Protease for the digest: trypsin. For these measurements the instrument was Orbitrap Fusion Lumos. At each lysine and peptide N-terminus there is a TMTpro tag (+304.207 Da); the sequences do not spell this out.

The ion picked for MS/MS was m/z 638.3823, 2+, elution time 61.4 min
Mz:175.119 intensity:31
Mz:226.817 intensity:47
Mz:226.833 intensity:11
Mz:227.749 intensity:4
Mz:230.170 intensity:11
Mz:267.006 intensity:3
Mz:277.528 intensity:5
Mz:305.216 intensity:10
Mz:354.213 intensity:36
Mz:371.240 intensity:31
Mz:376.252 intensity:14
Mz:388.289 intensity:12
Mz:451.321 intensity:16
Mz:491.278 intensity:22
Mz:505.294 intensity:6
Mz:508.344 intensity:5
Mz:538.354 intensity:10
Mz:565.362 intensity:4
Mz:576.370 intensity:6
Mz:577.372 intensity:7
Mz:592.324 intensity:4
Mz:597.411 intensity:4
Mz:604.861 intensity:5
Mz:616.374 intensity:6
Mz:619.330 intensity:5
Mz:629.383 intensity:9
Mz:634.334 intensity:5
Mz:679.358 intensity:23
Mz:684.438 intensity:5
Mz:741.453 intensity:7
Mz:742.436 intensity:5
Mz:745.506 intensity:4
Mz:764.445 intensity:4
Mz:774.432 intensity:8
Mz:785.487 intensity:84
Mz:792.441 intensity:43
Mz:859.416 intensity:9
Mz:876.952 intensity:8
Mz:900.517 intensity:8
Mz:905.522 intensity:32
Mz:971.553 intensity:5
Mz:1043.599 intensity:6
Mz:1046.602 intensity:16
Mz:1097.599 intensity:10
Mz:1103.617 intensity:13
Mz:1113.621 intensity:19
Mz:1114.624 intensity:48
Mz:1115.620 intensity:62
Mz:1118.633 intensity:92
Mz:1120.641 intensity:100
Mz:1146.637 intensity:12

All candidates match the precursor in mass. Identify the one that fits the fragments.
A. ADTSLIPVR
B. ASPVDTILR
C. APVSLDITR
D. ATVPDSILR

Answer A: ADTSLIPVR. Matched b and y fragment ions: 12 for A, 4 for B, 3 for C and 4 for D.

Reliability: high, 99%
Fragment ions:
* 175.119 = y_1
* 305.216 = intact tag
* 354.213 = y_3-NH3
* 371.240 = y_3
* 376.252 = b_1
* 491.278 = b_2
* 592.324 = b_3
* 597.411 = y_5
* 629.383 = p-H2O 2+
* 679.358 = b_4
* 684.438 = y_6
* 764.445 = a_5
* 774.432 = b_5-H2O
* 785.487 = y_7
* 792.441 = b_5
* 900.517 = y_8
* 905.522 = b_6